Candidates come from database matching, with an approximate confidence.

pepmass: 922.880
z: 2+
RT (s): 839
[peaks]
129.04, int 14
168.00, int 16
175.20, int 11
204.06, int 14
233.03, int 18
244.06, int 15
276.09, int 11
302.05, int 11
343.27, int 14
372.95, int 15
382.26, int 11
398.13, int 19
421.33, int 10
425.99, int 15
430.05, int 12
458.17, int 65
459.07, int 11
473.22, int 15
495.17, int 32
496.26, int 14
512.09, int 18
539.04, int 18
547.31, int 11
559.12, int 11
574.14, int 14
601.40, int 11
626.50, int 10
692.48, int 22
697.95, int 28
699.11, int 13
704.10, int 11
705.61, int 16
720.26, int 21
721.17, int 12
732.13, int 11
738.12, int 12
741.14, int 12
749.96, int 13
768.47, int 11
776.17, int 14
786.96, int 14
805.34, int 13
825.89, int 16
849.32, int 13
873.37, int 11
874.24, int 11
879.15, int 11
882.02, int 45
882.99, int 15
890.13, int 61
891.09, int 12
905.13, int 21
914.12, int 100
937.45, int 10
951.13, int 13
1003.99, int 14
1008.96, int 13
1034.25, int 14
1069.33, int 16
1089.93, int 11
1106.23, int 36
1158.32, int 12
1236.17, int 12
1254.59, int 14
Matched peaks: 175.20 (y1), 276.09 (b2), 372.95 (b3-NH3), 458.17 (y4), 459.07 (y4 isotope), 559.12 (y5), 574.14 (b5-H2O), 890.13 (y8), 891.09 (y8 isotope), 914.12 (precursor-H2O++), 1106.23 (y10)
Best match: QM(ox)NTTFTDGC(cam)NTPEGR
Conf.: high
Calculated monoisotopic mass: 1843.7465 Da | Intensity explained: 30% | Bond coverage: 6 of 15 | Precursor neutral mass: 1843.745 Da | Residues whose order the peaks leave open: Q1-M2, N3-F6, T7-D8, G9-N11, P13-G15

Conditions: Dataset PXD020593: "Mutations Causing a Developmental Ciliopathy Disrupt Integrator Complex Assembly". The study covers Drosophila melanogaster and Homo sapiens. Proteolysis was carried out with trypsin. Instrument = Orbitrap Fusion. MS2 resolution: low (0.5 m/z tolerance).